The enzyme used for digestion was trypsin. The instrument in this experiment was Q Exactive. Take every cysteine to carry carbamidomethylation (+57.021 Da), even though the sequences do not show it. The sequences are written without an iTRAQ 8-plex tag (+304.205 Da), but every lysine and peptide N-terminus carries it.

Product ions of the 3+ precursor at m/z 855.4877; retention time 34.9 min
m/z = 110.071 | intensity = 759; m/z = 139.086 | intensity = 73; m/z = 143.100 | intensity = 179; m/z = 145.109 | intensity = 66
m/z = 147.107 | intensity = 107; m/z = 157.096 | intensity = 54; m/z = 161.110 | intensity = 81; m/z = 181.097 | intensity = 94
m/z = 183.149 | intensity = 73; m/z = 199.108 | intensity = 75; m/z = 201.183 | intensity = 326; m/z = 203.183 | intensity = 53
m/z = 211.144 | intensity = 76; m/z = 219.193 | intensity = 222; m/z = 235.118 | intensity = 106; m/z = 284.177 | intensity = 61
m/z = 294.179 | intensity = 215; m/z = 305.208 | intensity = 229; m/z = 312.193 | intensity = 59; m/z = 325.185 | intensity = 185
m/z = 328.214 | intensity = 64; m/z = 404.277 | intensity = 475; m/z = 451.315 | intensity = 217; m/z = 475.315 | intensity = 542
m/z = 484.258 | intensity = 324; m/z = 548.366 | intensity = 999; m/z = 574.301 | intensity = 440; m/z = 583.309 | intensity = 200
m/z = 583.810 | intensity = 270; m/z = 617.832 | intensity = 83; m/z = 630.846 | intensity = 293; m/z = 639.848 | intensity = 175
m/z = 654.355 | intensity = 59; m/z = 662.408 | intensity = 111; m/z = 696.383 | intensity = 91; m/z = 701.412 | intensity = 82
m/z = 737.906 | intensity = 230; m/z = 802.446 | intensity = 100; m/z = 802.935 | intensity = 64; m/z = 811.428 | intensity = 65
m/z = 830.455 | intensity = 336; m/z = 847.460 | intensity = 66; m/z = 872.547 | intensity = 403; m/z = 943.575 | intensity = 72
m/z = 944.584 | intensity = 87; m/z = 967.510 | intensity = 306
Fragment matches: Imm-H (110.071), int(PT-H2O) (181.097), int(PL-CO) (183.149), int(PT) (199.108), int(PL) (211.144), int(HP) (235.118), intact tag (305.208), int(PLN) (325.185), b1 (404.277), y1 (451.315), b2 (475.315), b6++ (484.258), y2 (548.366), b8-H2O++ (574.301), b8++ (583.309), b8++ isotope (583.810), b9-H2O++ (630.846), b9++ (639.848), y3 (662.408), b10++ (696.383), b4 (701.412), b11-H2O++ (737.906), b12++ (811.428), b5 (830.455), y5 (872.547), y6 (943.575), b6 (967.510)
Putative peptide: VAPEEHPTLLTEAPLNPK
P(correct): 99%
Modified residues: only the fixed ones
Elemental formula: C102[13C]14H190N28[15N]2O34
Calculated mass: 2563.4471 Da
Precursor error: -2.3 ppm
Intensity explained: 78%
Bond coverage: 13 of 17
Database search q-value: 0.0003
Neutral mass: 2563.441 Da
Order not shown by the fragments: P3-E4, P7-T8, T11-E12, P14-L15